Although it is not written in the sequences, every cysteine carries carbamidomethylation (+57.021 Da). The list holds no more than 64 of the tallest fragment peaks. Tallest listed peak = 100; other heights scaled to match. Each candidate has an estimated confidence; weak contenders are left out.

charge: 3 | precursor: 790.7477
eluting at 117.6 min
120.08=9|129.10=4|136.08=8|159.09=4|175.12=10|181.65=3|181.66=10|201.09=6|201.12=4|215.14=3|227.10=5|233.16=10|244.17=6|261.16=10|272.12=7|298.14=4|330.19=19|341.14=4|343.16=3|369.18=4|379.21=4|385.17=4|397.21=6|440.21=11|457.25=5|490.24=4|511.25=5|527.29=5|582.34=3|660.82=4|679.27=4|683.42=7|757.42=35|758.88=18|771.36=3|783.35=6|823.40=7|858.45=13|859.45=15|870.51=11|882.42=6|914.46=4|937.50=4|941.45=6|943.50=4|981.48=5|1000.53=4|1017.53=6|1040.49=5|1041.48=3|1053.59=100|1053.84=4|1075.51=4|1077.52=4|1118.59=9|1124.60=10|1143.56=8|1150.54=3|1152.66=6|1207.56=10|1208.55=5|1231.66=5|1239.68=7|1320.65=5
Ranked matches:
* SAPEAVAEADVVITM[Oxidation]LPTGEVVR, probable
PTMs: oxidation on M15
Calculated monoisotopic mass: 2369.2148 Da
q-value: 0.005
From protein: Probable 3-hydroxyisobutyrate dehydrogenase (mmsB, P9WNY5)
Location: 50-72
Species: Mycobacterium tuberculosis
Precursor neutral mass: 2369.221 Da
Order not shown by the fragments: S1-E4, A5-V11, P17-V22
Peaks accounted for: y7+ at 757.42 | y8+ at 870.51 | y1+ at 175.12 | y10+ at 1118.59 | y9+ at 1017.53 | y11+ at 1231.66 | b11+ at 1040.49 | y7++ at 379.21 | b4+ at 385.17

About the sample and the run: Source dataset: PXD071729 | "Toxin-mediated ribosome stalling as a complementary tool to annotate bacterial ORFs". Sample origin: Mycobacterium tuberculosis H37Rv. Cleaved with trypsin. Instrument = Orbitrap Eclipse.